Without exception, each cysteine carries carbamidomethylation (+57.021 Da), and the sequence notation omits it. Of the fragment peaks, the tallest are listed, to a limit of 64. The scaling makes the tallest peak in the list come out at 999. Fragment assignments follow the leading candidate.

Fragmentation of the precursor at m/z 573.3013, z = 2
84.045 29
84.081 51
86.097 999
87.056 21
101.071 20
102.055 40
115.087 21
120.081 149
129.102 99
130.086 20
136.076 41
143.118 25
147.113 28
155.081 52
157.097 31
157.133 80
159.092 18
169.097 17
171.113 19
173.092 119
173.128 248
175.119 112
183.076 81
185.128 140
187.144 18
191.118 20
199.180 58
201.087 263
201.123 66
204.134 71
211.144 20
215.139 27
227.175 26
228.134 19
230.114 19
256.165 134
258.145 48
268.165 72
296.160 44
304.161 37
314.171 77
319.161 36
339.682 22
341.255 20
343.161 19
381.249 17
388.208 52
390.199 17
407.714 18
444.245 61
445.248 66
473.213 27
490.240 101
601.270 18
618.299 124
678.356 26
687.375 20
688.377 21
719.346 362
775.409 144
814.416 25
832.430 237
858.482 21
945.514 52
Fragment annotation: immonium L/I (86.10); y5 (719.35); b2 (201.09); y6 (832.43); int(AI) (185.13); y4 (618.30); a2 (173.09); y1 (175.12); y3 (490.24); b2-H2O (183.08); int(AI-CO) (157.13); b3 (314.17); int(IL-CO) (199.18); y7 (945.51); b3-H2O (296.16); a1 (102.06); y2 (304.16); immonium E-H2O (84.05); int(LT) (215.14); y3-NH3 (473.21); int(IL) (227.18); y6-H2O (814.42); immonium Q (101.07); int(TQ) (230.11); y4-NH3 (601.27); int(LT-CO) (187.14); y6-H2O++ (407.71); immonium W (159.09)
Possible peptides:
1) EAILTQWER (0.99)
Mods: none
Molecular formula: C51H80N14O16
Error: +0.3 ppm
Explained intensity: 64%
Bonds covered: 7 of 8
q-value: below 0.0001
Taxon: Dicentrarchus labrax
Neutral mass: 1144.588 Da
Order taken from the database: E1-A2

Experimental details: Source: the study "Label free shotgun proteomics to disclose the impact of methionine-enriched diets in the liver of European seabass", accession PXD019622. Sample source (organism): Dicentrarchus labrax. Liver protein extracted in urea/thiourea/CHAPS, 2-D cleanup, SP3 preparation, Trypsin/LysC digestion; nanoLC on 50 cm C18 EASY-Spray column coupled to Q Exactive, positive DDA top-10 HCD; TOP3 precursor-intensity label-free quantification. Conditions of this sample: material: liver; time: 85 days of feeding. The peptides result from digestion with trypsin. The mass spectrometer used for acquisition was Q Exactive.